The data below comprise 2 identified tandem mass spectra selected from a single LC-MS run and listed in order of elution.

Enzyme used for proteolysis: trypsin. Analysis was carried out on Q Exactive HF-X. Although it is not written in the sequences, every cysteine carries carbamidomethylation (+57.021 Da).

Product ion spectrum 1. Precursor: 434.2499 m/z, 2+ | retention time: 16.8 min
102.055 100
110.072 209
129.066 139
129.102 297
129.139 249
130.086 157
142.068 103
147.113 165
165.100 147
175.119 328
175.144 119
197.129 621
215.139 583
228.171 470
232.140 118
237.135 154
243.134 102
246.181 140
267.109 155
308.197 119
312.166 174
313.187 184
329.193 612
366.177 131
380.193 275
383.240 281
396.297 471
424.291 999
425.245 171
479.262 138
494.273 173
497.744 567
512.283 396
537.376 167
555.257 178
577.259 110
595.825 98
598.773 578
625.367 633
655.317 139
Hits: {"EIIEHVK": "very likely, 90%"}
Precursor error: -1.1 ppm; Matched intensity: 42%; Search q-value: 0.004
Assigned peaks:
147.113: y1
246.181: y2
383.240: y3
512.283: y4
625.367: y5
313.187: y5++
243.134: b2
129.102: y1-H2O
130.086: y1-NH3
228.171: y2-H2O
494.273: y4-H2O
102.055: a1
215.139: a2
425.245: prec-H2O++
366.177: internal-EHV
380.193: internal-IEH
479.262: internal-IEHV
110.072: Imm-H

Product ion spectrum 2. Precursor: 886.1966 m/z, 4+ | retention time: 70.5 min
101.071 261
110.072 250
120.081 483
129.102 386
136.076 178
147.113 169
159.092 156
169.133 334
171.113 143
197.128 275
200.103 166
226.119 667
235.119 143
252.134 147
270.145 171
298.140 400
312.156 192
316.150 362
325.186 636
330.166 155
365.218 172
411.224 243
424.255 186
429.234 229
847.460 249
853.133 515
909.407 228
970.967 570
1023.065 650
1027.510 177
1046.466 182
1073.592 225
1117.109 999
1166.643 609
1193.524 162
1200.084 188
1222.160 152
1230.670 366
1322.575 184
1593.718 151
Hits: {"VDTILFPTAWMNVLPHLSAIEFHSAWAMGMR": "very likely, 90%"}
Precursor error: +1.8 ppm; Matched intensity: 38%; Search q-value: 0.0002
Assigned peaks:
909.407: y8
1046.466: y9
1193.524: y10
1322.575: y11
1593.718: y14
970.967: y17++
1027.510: y18++
316.150: b3
429.234: b4
298.140: b3-H2O
411.224: b4-H2O
252.134: internal-PTA-H2O
270.145: internal-PTA
312.156: internal-DTI-H2O
330.166: internal-DTI
424.255: internal-NVLP
110.072: Imm-H
120.081: Imm-F
159.092: Imm-W